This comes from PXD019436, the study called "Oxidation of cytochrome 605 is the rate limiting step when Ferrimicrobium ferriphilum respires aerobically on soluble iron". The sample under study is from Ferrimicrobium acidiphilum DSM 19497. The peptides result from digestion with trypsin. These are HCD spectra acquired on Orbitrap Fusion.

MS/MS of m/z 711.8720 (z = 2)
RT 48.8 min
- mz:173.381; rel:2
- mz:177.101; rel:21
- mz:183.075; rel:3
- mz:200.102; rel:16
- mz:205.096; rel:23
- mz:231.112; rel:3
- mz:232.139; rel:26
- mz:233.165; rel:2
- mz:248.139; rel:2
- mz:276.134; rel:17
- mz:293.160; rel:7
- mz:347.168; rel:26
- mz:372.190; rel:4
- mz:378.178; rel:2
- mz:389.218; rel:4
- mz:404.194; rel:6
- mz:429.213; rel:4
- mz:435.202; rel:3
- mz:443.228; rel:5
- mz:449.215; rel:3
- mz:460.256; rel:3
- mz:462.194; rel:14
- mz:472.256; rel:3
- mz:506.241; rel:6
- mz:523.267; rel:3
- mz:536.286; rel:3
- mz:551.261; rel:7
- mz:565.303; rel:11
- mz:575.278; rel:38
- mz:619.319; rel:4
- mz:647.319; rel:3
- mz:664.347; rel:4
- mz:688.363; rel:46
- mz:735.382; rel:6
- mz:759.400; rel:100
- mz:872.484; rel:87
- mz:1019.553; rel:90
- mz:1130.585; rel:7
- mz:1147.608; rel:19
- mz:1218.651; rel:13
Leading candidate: GFAQFLAILDDGR [99%]
Mods: none | Chemical formula: C65H99N17O19 | Calculated mass: 1421.7303 Da | Precursor mass error: -0.6 ppm | Cleavages seen: 10 of 12 | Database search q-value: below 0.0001 | Protein's organism: Ferrimicrobium acidiphilum | Observed mass: 1421.729 Da | Order taken from the database: G1-F2, G12-R13
Marked peaks: 232.139: y2, 347.168: y3, 462.194: y4, 575.278: y5, 688.363: y6, 759.400: y7, 872.484: y8, 1019.553: y9, 1147.608: y10, 1218.651: y11, 205.096: b2, 276.134: b3, 404.194: b4, 551.261: b5, 664.347: b6, 735.382: b7, 1130.585: y10-17, 565.303: y10-18^2, 647.319: b6-17, 177.101: a2, 248.139: a3, 523.267: a5, 200.102: internal AQ, 389.218: internal QFL, 460.256: internal AQFL